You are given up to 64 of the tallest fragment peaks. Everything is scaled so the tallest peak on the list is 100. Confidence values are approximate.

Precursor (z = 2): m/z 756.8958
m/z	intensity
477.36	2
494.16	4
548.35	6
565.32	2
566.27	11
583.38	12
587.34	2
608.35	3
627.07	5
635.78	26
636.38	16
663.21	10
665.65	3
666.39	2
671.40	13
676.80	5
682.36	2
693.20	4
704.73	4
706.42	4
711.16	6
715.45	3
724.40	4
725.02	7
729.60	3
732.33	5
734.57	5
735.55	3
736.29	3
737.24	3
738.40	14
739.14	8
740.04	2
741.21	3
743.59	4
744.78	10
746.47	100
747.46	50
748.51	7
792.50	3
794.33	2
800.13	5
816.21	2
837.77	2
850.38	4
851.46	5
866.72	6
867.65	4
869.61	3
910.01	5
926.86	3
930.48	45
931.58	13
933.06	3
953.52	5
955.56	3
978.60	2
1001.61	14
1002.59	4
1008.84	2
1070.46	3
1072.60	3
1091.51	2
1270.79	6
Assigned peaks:
930.48  y8
635.78  y12++
1001.61  y9
931.58  y8 M+1
671.40  y13++
583.38  b7
566.27  b7-NH3
1270.79  y12
1002.59  y9 M+1
1072.60  y10
565.32  b7-H2O
978.60  b11
ID: GNAPTAAPAVQLM[+15.9949]QK - 0.99
Molecular formula: C64H109N19O21S
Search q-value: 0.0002
Protein: Uncharacterized protein (KP509_07G075600, A0A8T2UMQ1)
Location: 143-157
Taxon: Ceratopteris richardii
Neutral mass: 1511.777 Da
Order taken from the database: G1-N2, P4-T5, P8-Q11, L12-K15

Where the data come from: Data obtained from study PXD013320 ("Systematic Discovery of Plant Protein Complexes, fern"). Taxonomy: Ceratopteris richardii. Conditions of this sample: run type: fraction series; material: frond extract; extract: native extract, size exclusion chromatography. Proteins were subjected to digestion with trypsin. The measurements were made on Orbitrap Fusion. Fragment m/z values are accurate only to about 0.5.